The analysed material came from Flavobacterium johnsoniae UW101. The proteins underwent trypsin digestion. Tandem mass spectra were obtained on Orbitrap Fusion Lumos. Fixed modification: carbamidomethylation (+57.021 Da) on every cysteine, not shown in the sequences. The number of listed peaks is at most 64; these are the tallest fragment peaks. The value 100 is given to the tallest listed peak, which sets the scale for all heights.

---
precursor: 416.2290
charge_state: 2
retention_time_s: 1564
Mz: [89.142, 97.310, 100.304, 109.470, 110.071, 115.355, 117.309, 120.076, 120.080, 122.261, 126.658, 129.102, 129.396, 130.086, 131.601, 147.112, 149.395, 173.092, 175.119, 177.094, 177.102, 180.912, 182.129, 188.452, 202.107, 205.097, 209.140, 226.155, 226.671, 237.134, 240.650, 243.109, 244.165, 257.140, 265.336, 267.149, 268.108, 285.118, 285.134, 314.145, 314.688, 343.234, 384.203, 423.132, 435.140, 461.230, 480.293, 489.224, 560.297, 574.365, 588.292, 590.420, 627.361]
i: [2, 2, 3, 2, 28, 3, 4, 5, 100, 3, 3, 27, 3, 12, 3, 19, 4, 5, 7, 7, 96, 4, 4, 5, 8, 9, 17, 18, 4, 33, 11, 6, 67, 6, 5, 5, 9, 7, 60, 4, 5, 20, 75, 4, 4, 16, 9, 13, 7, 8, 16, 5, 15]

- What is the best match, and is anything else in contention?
  GFFHVPK
How sure: 99%
Close rivals: -

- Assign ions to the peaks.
  110.07 -> imm H, 120.08 -> imm F, 129.10 -> y1-H2O, 130.09 -> y1-NH3, 147.11 -> y1, 177.10 -> a2, 205.10 -> b2, 209.14 -> internal HV-CO, 226.16 -> y2-H2O, 237.13 -> internal HV, 240.65 -> y4^2, 244.17 -> y2, 257.14 -> internal FH-CO, 285.13 -> internal FH, 343.23 -> y3, 384.20 -> internal FHV, 461.23 -> a4, 480.29 -> y4, 489.22 -> b4, 560.30 -> a5, 588.29 -> b5, 627.36 -> y5

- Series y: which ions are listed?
  y1, y2, y3, y4 and y5.

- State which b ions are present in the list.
  b2, b4 and b5.

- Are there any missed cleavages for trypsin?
  No, none.

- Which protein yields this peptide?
  L-glutamate gamma-semialdehyde dehydrogenase (Fjoh_1753, A5FJ30), residues 4 to 10.